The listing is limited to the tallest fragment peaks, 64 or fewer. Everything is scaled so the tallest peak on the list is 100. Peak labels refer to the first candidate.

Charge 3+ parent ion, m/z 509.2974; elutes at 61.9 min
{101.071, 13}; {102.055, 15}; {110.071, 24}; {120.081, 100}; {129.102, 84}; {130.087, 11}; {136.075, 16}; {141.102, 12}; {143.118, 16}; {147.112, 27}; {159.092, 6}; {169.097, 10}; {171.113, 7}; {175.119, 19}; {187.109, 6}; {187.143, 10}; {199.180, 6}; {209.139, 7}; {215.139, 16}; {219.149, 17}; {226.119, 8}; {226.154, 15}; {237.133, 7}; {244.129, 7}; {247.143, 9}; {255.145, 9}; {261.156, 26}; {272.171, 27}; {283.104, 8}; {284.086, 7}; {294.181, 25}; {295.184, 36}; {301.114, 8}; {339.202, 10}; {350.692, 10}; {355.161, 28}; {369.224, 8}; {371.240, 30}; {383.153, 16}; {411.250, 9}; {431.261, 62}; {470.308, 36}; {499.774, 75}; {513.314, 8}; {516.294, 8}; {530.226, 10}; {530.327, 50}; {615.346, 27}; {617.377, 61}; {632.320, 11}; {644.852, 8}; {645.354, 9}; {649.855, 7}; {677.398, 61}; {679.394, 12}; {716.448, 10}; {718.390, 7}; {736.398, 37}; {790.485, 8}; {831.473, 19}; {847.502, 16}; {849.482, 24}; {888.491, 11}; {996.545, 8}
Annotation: {"147.112": "y1 +K", "261.156": "y2 +N", "431.261": "y4 +GL", "530.327": "y5 +V", "677.398": "y6 +F", "339.202": "y6(2+)", "790.485": "y7 +L", "847.502": "y8 +G", "615.346": "y12(2+)", "679.394": "y13(2+) +K", "169.097": "b2 +AP", "736.398": "b8", "849.482": "b9 +L", "996.545": "b10 +F", "129.102": "y1-H2O", "130.087": "y1-NH3", "244.129": "y2-NH3", "718.390": "b8-H2O", "831.473": "b9-H2O", "141.102": "a2", "143.118": "int(GL-CO)", "171.113": "int(GL)", "219.149": "int(FV-CO)", "226.154": "int(PK)", "247.143": "int(FV)", "120.081": "F immonium"}
Assignment: APKPPSTGLFVGLNK (confident, 99%)
Mods: none; Chemical formula: C71H116N18O19; Calculated mass: 1524.8664 Da; Error: +2.6 ppm; Matched intensity: 52%; Precursor neutral mass: 1524.870 Da
Another precursor seems to contribute: QGDVFVVPR, charge 2, m/z 508.78; its peaks: y1 175.119, y2 272.171, b3 301.114, y3 371.240, y4 470.308, y5 617.377, y6 716.448, y8 888.491

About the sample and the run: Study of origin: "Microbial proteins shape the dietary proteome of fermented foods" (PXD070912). Sample details: material: tempeh; extract: SDS lysate, S-Trap tryptic peptides. The proteins had been digested by trypsin. For these measurements the instrument was Orbitrap Exploris 480 and fragmentation was done by HCD.